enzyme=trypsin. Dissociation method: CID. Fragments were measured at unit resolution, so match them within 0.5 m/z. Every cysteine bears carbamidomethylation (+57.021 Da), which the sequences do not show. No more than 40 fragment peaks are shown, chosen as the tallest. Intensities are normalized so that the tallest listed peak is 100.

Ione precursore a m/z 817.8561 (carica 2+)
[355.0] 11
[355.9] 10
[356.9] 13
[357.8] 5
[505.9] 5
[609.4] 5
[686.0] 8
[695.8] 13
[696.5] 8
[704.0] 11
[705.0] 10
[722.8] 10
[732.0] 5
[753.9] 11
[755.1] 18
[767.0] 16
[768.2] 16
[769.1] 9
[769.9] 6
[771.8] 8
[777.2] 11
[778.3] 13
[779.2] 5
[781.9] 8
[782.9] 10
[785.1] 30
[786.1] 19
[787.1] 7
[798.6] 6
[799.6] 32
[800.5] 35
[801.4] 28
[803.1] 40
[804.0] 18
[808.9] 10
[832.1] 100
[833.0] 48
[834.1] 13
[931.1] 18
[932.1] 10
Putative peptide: ATTEDGEVPTQDDEK [fairly high]
Molecular formula: C65H103N17O32; Calculated monoisotopic mass: 1633.6955 Da; Precursor mass error: +1.3 ppm; Measured neutral mass: 1633.698 Da; Residues whose order the peaks leave open: A1-E7, P9-Q11, D12-K15
Ions assigned:
[355.0] 11 = ?
[355.9] 10 = ?
[356.9] 13 = ?
[357.8] 5 = ?
[505.9] 5 = y4
[609.4] 5 = ?
[686.0] 8 = b7-18
[695.8] 13 = ?
[696.5] 8 = ?
[704.0] 11 = b7
[705.0] 10 = ?
[722.8] 10 = ?
[732.0] 5 = ?
[753.9] 11 = ?
[755.1] 18 = ?
[767.0] 16 = ?
[768.2] 16 = ?
[769.1] 9 = ?
[769.9] 6 = ?
[771.8] 8 = ?
[777.2] 11 = ?
[778.3] 13 = ?
[779.2] 5 = ?
[781.9] 8 = ?
[782.9] 10 = ?
[785.1] 30 = b8-18
[786.1] 19 = b8-18 iso1
[787.1] 7 = ?
[798.6] 6 = ?
[799.6] 32 = ?
[800.5] 35 = ?
[801.4] 28 = ?
[803.1] 40 = b8
[804.0] 18 = b8 iso1
[808.9] 10 = p-18^2
[832.1] 100 = y7
[833.0] 48 = y7 iso1
[834.1] 13 = ?
[931.1] 18 = y8
[932.1] 10 = y8 iso1